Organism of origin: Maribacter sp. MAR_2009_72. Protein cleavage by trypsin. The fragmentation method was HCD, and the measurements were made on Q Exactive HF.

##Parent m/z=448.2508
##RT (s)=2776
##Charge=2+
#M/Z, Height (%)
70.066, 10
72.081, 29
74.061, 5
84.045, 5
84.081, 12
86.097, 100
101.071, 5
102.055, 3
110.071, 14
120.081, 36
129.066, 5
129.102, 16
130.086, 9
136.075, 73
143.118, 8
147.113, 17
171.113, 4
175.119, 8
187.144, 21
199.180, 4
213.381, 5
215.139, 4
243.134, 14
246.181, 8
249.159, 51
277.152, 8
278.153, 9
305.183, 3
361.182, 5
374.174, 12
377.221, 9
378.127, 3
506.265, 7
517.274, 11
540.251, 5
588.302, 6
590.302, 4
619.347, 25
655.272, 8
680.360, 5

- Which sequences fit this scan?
  YIIEMVK
ID confidence: near certain
Not ruled out: none

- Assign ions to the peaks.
  147.113	y1 +K
246.181	y2 +V
377.221	y3 +M
506.265	y4 +E
619.347	y5 +I
277.152	b2 +YI
129.102	y1-H2O
130.086	y1-NH3
249.159	a2
215.139	int. IE-CO
243.134	int. IE
374.174	int. IEM
72.081	V immonium
84.045	E-H2O immonium
84.081	K-NH3 immonium
86.097	L/I immonium
102.055	E immonium
136.075	Y immonium

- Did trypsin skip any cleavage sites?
  No site was missed.

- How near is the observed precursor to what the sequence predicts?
  Calculated m/z 448.2515 implies an error of -1.6 ppm.

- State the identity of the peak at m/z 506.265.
  Ion: y4. m/z: 506.265. Corresponds to the last 4 residues (EMVK), charge 1+.

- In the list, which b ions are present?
  b2.